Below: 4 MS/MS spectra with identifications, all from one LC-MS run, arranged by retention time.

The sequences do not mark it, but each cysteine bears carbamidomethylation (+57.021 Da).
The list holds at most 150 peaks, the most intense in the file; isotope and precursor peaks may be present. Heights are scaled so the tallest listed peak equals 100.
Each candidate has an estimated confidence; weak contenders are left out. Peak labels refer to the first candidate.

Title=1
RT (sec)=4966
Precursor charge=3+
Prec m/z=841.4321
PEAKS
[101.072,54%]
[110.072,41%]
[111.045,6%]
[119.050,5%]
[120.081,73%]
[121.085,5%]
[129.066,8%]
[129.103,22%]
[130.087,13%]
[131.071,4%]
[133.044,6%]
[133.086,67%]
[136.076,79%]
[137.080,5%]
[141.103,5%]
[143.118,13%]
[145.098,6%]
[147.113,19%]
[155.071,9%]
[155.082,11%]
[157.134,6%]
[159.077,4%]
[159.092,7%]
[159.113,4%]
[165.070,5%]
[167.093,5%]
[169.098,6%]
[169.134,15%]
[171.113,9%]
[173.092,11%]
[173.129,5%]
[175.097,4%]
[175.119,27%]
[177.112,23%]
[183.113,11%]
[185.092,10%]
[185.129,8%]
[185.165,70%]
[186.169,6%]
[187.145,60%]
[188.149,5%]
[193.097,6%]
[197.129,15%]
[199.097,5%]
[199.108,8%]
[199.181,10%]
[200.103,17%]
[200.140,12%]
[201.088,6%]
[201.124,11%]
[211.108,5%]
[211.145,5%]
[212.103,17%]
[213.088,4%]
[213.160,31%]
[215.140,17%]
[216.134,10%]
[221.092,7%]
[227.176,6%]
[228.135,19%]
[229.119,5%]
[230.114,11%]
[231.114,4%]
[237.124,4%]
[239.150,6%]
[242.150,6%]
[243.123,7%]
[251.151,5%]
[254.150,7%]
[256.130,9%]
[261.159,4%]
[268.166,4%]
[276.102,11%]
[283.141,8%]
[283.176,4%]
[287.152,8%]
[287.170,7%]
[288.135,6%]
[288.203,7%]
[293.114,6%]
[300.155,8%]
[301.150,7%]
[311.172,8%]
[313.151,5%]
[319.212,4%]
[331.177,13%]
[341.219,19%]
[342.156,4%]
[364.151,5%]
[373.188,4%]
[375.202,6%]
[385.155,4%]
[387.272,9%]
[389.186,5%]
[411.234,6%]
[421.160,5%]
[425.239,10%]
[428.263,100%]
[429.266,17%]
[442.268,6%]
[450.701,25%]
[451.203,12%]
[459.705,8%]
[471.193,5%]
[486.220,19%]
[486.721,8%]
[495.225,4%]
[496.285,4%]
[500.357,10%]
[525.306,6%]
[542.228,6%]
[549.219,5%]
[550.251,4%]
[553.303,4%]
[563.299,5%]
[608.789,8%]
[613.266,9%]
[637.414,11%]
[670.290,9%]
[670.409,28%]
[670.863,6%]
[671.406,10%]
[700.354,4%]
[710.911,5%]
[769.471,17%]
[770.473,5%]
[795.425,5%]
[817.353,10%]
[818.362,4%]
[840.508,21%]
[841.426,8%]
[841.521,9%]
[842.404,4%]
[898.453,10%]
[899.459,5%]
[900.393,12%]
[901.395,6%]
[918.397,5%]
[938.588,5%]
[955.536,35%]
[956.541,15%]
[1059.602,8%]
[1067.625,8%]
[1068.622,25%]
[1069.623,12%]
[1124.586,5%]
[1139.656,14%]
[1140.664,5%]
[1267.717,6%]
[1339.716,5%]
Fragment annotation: 175.119 [y1 +R], 428.263 [y4 +PGV], 670.409 [y5 +K(gg)], 769.471 [y6 +V], 955.536 [y8 +DA], 1068.622 [y9 +I], 1139.656 [y10 +A], 1267.717 [y11 +Q], 213.160 [b2 +LV], 341.219 [b3 +Q], 442.268 [b4 +T], 411.234 [y4-NH3], 425.239 [b4-NH3], 525.306 [b5-H2O], 185.165 [a2], 254.150 [PGV internal], 300.155 [AID internal], 389.186 [LM(ox)Q internal], 421.160 [CLM(ox) internal], 549.219 [CLM(ox)Q internal], 101.072 [immonium Q], 133.044 [immonium C(cam)], 136.076 [immonium Y], 137.080 [immonium Y 13C], 186.169 [a2 13C], 429.266 [y4 13C], 671.406 [y5 13C], 770.473 [y6 13C], 956.541 [y8 13C], 1069.623 [y9 13C], 1140.664 [y10 13C]
Peptide matches:
- LVQTTYECLM(ox)QAIDAVK(gg)PGVR, probability 99%
Bonds covered: 11 of 20
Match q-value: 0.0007
Species: Homo sapiens

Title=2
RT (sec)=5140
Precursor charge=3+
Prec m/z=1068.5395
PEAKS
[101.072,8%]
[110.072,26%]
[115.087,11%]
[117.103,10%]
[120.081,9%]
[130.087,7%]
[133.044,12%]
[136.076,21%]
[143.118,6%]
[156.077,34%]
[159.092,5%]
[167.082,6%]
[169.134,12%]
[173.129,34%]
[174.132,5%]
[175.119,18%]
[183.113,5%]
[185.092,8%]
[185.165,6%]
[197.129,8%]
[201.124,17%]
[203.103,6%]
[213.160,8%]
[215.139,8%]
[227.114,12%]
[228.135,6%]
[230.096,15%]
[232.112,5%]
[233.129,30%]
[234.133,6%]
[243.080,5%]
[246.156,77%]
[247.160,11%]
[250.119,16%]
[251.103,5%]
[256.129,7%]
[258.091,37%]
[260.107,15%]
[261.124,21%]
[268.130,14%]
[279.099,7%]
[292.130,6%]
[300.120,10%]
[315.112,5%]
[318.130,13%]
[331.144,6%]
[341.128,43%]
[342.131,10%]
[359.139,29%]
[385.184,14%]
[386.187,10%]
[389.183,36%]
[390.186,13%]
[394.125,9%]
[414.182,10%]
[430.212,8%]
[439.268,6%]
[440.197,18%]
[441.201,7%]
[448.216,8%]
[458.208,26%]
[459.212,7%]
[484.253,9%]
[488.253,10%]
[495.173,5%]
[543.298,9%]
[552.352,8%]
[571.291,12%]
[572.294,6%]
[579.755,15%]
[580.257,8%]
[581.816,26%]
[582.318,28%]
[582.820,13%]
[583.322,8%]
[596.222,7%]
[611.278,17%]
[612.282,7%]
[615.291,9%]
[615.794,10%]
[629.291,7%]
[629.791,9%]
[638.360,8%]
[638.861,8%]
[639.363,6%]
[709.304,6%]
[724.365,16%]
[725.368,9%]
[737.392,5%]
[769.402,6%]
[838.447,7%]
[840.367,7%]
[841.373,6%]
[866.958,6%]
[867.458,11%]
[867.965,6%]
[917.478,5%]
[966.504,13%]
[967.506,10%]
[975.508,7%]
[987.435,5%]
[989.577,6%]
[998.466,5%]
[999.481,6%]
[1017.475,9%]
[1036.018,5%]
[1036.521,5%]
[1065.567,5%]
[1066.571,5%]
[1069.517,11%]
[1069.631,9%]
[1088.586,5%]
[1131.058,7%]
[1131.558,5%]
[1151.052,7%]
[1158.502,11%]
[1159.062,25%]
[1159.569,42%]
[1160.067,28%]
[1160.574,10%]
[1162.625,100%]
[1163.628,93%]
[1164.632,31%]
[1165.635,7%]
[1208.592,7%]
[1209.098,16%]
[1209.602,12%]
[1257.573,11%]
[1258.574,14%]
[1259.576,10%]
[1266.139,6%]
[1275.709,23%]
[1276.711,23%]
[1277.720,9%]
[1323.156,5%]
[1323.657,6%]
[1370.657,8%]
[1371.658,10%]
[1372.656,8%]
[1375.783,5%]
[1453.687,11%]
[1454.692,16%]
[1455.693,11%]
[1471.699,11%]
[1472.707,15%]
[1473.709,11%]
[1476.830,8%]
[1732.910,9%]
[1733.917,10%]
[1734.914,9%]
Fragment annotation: 175.119 [y1 +R], 246.156 [y2 +A], 448.216 [y4 +SD], 611.278 [y5 +Y], 724.365 [y6 +L], 966.504 [y7 +K(gg)], 1065.567 [y8 +V], 1162.625 [y9 +P], 581.816 [y9++], 1275.709 [y10 +L], 638.360 [y10++], 1732.910 [y14], 866.958 [y14++], 917.478 [y15++ +T], 260.107 [b2 +VC], 840.367 [b7], 987.435 [b8 +F], 1158.502 [b10 +GN], 579.755 [b10++], 1257.573 [b11 +V], 629.291 [b11++], 1370.657 [b12 +L], 1471.699 [b13 +T], 1453.687 [b13-H2O], 232.112 [a2], 341.128 [TPC-H2O internal], 359.139 [TPC internal], 414.182 [EHF internal], 439.268 [PVK(gg) internal], 458.208 [PCTV internal], 552.352 [LPVK(gg) internal], 571.291 [PCTVL internal], 110.072 [immonium H], 120.081 [immonium F], 133.044 [immonium C(cam)], 136.076 [immonium Y], 247.160 [y2 13C], 342.131 [TPC-H2O internal 13C], 459.212 [PCTV internal 13C], 572.294 [PCTVL internal 13C], 580.257 [b10++ 13C], 582.318 [y9++ 13C], 582.820 [y9++ 13C2], 583.322 [y9++ 13C3], 612.282 [y5 13C], 629.791 [b11++ 13C], 638.861 [y10++ 13C], 639.363 [y10++ 13C2], 725.368 [y6 13C], 841.373 [b7 13C], 867.458 [y14++ 13C], 867.965 [y14++ 13C2], 967.506 [y7 13C], 1066.571 [y8 13C], 1163.628 [y9 13C], 1164.632 [y9 13C2], 1165.635 [y9 13C3], 1258.574 [b11 13C], 1259.576 [b11 13C2], 1276.711 [y10 13C], 1277.720 [y10 13C2], 1371.658 [b12 13C], 1372.656 [b12 13C2], 1454.692 [b13-H2O 13C], 1455.693 [b13-H2O 13C2], 1472.707 [b13 13C], 1473.709 [b13 13C2], 1733.917 [y14 13C], 1734.914 [y14 13C2]
Peptide matches:
- VCSLNEHFGNVLTPCTVLPVK(gg)LYSDAR, probability 99%
Bonds covered: 16 of 26
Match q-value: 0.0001
Species: Homo sapiens

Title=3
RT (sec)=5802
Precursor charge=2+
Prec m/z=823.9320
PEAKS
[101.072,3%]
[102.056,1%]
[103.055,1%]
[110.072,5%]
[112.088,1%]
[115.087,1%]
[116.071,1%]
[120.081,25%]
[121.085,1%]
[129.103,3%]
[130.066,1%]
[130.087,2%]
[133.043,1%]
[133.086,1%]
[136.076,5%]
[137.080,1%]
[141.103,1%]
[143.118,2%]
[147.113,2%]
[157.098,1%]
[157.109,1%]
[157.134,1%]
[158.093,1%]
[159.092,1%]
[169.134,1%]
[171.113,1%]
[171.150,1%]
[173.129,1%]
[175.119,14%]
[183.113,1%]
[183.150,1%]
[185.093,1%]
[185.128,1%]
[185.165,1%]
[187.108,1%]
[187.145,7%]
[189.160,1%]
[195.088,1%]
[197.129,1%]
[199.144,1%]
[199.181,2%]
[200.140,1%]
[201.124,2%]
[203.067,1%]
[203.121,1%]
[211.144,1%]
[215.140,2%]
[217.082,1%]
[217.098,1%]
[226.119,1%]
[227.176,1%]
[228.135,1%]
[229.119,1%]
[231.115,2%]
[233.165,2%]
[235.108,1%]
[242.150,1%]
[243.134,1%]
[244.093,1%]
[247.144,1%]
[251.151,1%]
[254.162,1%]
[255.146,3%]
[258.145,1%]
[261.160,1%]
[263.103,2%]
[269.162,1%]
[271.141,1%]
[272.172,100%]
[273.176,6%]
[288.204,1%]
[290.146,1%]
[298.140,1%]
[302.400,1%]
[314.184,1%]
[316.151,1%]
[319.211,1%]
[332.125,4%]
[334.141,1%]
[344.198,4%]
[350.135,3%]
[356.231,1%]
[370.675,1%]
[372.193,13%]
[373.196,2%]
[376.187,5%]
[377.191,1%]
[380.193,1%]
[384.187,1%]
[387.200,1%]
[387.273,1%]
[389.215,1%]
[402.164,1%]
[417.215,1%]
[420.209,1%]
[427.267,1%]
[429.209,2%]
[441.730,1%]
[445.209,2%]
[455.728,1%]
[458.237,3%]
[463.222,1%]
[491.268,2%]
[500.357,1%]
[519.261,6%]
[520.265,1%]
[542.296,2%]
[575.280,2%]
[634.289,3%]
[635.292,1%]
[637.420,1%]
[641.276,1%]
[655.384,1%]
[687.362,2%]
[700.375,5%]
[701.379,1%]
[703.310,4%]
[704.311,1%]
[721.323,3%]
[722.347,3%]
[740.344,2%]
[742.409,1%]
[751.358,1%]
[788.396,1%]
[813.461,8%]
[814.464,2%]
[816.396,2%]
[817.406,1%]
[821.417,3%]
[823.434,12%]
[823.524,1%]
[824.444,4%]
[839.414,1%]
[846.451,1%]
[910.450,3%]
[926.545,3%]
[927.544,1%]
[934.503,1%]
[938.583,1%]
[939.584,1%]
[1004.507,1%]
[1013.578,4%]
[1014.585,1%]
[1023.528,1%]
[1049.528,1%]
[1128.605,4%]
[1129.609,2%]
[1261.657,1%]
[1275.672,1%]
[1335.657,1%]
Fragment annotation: 175.119 [y1 +R], 272.172 [y2 +P], 387.200 [y3 +D], 458.237 [y4 +A], 700.375 [y5 +K(gg)], 813.461 [y6 +L], 926.545 [y7 +I], 1013.578 [y8 +S], 1128.605 [y9 +D], 1275.672 [y10 +F], 372.193 [b3 +(pyro)-QFL], 519.261 [b4 +F], 634.289 [b5 +D], 721.323 [b6 +S], 157.109 [y1-H2O], 158.093 [y1-NH3], 254.162 [y2-H2O], 255.146 [y2-NH3], 703.310 [b6-H2O], 816.396 [b7-H2O], 231.115 [a2], 344.198 [a3], 491.268 [a4], 173.129 [SI-CO internal], 183.113 [SI-H2O internal], 199.181 [IL-CO internal], 201.124 [SI internal], 203.067 [DS internal], 227.176 [IL internal], 233.165 [FL-CO internal], 235.108 [FD-CO internal], 261.160 [FL internal], 263.103 [FD internal], 298.140 [DSI-H2O internal], 314.184 [K(gg)A internal], 316.151 [DSI internal], 332.125 [FDS-H2O internal], 350.135 [FDS internal], 356.231 [LK(gg) internal], 376.187 [LFD internal], 427.267 [LK(gg)A internal], 429.209 [K(gg)AD internal], 463.222 [LFDS internal], 542.296 [LK(gg)AD internal], 101.072 [immonium Q], 112.088 [immonium R-NH3], 120.081 [immonium F], 121.085 [immonium F 13C], 273.176 [y2 13C], 373.196 [b3 13C], 377.191 [LFD internal 13C], 520.265 [b4 13C], 635.292 [b5 13C], 701.379 [y5 13C], 704.311 [b6-H2O 13C], 814.464 [y6 13C], 817.406 [b7-H2O 13C], 927.544 [y7 13C], 1014.585 [y8 13C], 1129.609 [y9 13C]
Peptide matches:
- (pyro)-QFLFDSILK(gg)ADPR, probability 99%
Bonds covered: 10 of 12
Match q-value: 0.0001
Species: Homo sapiens

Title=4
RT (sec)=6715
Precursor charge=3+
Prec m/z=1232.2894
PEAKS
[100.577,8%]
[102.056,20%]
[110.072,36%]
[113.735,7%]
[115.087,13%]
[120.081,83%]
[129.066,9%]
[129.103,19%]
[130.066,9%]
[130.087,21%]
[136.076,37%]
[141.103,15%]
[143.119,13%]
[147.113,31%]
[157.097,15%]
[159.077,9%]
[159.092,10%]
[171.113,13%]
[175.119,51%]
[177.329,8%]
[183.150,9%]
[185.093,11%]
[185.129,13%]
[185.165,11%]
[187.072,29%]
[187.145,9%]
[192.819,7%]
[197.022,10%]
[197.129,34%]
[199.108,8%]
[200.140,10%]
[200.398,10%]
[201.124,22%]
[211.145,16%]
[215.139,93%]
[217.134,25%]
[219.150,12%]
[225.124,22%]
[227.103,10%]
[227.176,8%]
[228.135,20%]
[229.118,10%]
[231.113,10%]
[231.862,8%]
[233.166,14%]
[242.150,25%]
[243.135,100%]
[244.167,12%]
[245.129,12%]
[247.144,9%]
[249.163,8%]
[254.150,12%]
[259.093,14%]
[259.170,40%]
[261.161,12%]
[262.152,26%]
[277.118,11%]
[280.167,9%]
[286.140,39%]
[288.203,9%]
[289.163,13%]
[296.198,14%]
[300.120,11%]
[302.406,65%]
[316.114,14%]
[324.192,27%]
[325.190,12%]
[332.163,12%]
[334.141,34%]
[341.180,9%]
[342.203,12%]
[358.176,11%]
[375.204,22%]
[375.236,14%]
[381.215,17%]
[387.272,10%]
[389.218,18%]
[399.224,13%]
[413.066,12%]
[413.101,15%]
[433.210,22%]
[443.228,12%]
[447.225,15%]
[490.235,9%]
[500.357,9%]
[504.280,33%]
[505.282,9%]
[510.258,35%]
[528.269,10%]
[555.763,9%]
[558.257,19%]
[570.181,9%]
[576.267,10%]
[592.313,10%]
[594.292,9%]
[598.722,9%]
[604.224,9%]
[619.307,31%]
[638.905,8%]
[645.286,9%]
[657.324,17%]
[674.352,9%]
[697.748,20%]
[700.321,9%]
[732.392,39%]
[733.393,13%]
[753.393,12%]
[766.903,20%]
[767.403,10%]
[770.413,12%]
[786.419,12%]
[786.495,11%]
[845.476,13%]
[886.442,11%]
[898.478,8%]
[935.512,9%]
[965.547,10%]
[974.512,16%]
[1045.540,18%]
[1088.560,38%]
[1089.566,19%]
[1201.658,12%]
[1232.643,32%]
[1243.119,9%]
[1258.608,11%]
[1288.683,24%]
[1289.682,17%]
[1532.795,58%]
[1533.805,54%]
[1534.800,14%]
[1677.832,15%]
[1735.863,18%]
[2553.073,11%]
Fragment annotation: 175.119 [y1 +R], 262.152 [y2 +S], 375.236 [y3 +L], 504.280 [y4 +E], 619.307 [y5 +D], 732.392 [y6 +L], 845.476 [y7 +L], 974.512 [y8 +E], 1088.560 [y9 +N], 1288.683 [y11 +SL], 1532.795 [y13 +PF], 766.903 [y13++], 243.135 [b2 +EL], 342.203 [b3 +V], 399.224 [b4 +G], 528.269 [b5 +E], 1258.608 [y21-NH3++], 225.124 [b2-H2O], 324.192 [b3-H2O], 381.215 [b4-H2O], 510.258 [b5-H2O], 657.324 [b6-H2O], 770.413 [b7-H2O], 898.478 [b8-H2O], 1045.540 [b9-H2O], 102.056 [a1], 215.139 [a2], 129.103 [VG-CO internal], 157.097 [VG internal], 159.077 [AS internal], 187.072 [GE internal], 200.140 [VQ-CO internal], 201.124 [SL internal], 217.134 [PF-CO internal], 219.150 [FV-CO internal], 227.176 [LL internal], 228.135 [VQ internal], 229.118 [LD internal], 233.166 [FL-CO internal], 242.150 [LQ internal], 245.129 [PF internal], 247.144 [FV internal], 261.161 [FL internal], 277.118 [EF internal], 286.140 [VGE internal], 300.120 [SDP internal], 332.163 [PFS internal], 334.141 [GEF internal], 358.176 [DK(gg) internal], 375.204 [QFV internal], 389.218 [FLQ internal], 433.210 [VGEF internal], 443.228 [K(gg)EA internal], 447.225 [GEFL internal], 558.257 [DK(gg)EA internal], 120.081 [immonium F], 505.282 [y4 13C], 733.393 [y6 13C], 767.403 [y13++ 13C], 1089.566 [y9 13C], 1289.682 [y11 13C], 1533.805 [y13 13C], 1534.800 [y13 13C2]
Peptide matches:
- ELVGEFLQFVQLDK(gg)EASDPFSLNELLDELSR, probability 99%
Bonds covered: 15 of 30
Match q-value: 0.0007
Species: Homo sapiens

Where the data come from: The sample derives from Homo sapiens. Experimental condition: strain: U2OS; material: cells; treatment: MG132 (proteasome inhibitor); dose: 10 µM; time: 4 h; medium: DMEM with 10% fetal bovine serum; extract: diGly (K-ε-GG) antibody enrichment; fraction: pool P2. The digesting enzyme was trypsin. Setup: Q Exactive, HCD.